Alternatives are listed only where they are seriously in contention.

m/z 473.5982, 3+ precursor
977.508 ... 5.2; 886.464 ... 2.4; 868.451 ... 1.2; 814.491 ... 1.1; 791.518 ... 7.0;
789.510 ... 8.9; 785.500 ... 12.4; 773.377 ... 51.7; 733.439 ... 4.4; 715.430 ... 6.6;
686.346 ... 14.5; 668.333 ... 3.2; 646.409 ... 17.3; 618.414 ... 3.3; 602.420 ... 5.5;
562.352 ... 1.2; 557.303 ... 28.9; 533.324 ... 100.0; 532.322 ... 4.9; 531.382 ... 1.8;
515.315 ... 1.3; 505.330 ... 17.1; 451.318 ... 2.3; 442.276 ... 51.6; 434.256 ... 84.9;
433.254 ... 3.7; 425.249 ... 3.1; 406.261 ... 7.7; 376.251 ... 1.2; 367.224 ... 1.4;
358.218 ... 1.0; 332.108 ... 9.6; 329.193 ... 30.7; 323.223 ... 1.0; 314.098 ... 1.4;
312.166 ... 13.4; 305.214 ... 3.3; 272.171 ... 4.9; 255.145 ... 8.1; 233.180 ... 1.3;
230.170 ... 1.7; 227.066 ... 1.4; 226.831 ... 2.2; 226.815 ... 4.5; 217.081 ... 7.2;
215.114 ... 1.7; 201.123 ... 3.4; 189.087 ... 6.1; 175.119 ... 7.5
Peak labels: {"175.119": "y1", "189.087": "internal SE-CO", "201.123": "internal IS", "217.081": "internal SE", "255.145": "y2-NH3", "272.171": "y2", "305.214": "tag ion", "312.166": "y3-NH3", "314.098": "internal SED-H2O", "329.193": "y3", "332.108": "internal SED", "406.261": "a1", "425.249": "y4-NH3", "434.256": "b1", "442.276": "y4", "505.330": "a2", "515.315": "b2-H2O", "533.324": "b2", "557.303": "y5", "618.414": "a3", "646.409": "b3", "668.333": "y6-H2O", "686.346": "y6", "715.430": "b4-H2O", "733.439": "b4", "773.377": "y7", "868.451": "y8-H2O", "886.464": "y8", "977.508": "b6"}
Hits:
1) [+304.2071]-EVISEDIGPR - confident
Elemental formula: C55[13C]7H104N14[15N]2O21
Cleavages seen: 9 of 9
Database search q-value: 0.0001
Organism: Bdellovibrio bacteriovorus
Observed mass: 1417.773 Da
Order taken from the database: none

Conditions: Organism of origin: Bdellovibrio bacteriovorus HD100. Cell pellets boiled in SDS/DTT, SP3 cleanup, trypsin digestion, TMTpro 18-plex labelling with pooled reference, high-pH reversed-phase prefractionation into 9 pools, nano-LC C18 DDA on Orbitrap with HCD. Recorded for this sample: strain: HD100 and K-12 MG1655; material: cell pellet; genotype: wild type; medium: Ca/HEPES buffer. Proteins were digested with trypsin. Instrument: Orbitrap Fusion Lumos.